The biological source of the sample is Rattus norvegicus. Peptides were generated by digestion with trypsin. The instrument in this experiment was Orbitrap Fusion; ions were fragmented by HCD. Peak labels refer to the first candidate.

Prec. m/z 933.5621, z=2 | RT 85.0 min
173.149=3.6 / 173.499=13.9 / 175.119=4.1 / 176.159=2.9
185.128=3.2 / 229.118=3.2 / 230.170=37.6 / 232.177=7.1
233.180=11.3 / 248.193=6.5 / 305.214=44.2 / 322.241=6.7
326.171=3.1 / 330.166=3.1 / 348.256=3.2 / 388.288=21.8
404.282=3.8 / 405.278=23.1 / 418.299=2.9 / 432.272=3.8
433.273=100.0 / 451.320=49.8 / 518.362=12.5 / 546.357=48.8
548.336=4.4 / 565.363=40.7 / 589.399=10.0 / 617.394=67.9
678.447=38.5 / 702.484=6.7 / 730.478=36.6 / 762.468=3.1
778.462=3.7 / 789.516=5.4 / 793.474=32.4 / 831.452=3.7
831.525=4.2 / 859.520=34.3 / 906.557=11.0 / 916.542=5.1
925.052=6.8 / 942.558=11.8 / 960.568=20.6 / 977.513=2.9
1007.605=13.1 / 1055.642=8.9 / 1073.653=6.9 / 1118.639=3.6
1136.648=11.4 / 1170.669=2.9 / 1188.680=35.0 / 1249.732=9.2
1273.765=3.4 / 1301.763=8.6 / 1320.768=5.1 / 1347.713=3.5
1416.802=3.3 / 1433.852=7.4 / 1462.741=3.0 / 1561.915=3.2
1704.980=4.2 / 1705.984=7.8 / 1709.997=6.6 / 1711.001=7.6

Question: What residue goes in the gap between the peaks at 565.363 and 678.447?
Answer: Observed difference: 113.084. Matching residue: leucine or isoleucine (L/I). Residue mass: 113.084.

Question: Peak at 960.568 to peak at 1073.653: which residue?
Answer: The two peaks differ by 113.085; this matches leucine or isoleucine (L/I), residue mass 113.084.

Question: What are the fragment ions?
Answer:
451.320 y1
565.363 y2
678.447 y3
793.474 y4
906.557 y5
1007.605 y6
1136.648 y7
1249.732 y8
1320.768 y9
1433.852 y10
433.273 b1
546.357 b2
617.394 b3
730.478 b4
859.520 b5
960.568 b6
1073.653 b7
1188.680 b8
1301.763 b9
548.336 y2-NH3
1118.639 y7-H2O
942.558 b6-H2O
1055.642 b7-H2O
1170.669 b8-H2O
405.278 a1
518.362 a2
589.399 a3
702.484 a4
831.525 a5
1273.765 a9
925.052 p-NH3^2
185.128 internal LA
229.118 internal ID
330.166 internal TID
305.214 tag ion

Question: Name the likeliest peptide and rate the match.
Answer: [TMTpro]-QLALETIDINK[TMTpro]
Confidence: near certain, 99%

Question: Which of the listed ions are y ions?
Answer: y1, y2, y3, y4, y5, y6, y7, y8, y9 and y10.